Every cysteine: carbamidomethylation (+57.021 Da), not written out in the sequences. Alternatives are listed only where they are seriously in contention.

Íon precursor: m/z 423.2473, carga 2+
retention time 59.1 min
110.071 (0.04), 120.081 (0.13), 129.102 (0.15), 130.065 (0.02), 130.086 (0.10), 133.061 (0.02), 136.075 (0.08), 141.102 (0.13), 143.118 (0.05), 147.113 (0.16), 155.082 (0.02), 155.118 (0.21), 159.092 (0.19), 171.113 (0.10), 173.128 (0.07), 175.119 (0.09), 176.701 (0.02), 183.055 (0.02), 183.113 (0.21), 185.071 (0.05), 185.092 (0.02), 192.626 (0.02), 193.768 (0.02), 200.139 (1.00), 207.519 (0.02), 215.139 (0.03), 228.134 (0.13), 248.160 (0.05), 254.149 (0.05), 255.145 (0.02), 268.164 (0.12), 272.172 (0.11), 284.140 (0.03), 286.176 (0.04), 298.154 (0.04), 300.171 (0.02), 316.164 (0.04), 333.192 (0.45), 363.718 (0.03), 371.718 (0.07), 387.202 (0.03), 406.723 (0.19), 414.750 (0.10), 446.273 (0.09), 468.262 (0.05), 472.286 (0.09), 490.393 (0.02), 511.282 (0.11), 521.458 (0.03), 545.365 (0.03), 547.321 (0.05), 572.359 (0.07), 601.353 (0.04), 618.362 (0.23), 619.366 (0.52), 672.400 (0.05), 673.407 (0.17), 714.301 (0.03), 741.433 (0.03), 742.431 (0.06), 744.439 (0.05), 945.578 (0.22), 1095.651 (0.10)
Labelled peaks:
129.10 y1-18
130.09 y1-17
147.11 y1
159.09 Imm-W
200.14 a2
228.13 b2
268.16 internal-IAT-18
286.18 internal-IAT
316.16 y2-17
333.19 y2
446.27 y3
547.32 y4
618.36 y5
Shortlist: {"NIATIWK": "98%"}
Chemical formula: C40H64N10O10
Calculated mass: 844.4807 Da
Explained intensity: 42%
Bonds covered: 5 of 6
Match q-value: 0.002

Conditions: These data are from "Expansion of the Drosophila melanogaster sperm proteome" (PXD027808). Sample species: Drosophila melanogaster. Sperm in LDS buffer with reducing agent, 1D SDS-PAGE, in-gel trypsin digestion; nano C18 EASY-spray column, 120 min acetonitrile gradient; Q Exactive, data-dependent Top 20 MS/MS. Sample details: strain: w1118; material: sperm from seminal vesicles; time: 7 days old; medium: cornmeal medium. The digestion used trypsin. Which instrument? Q Exactive.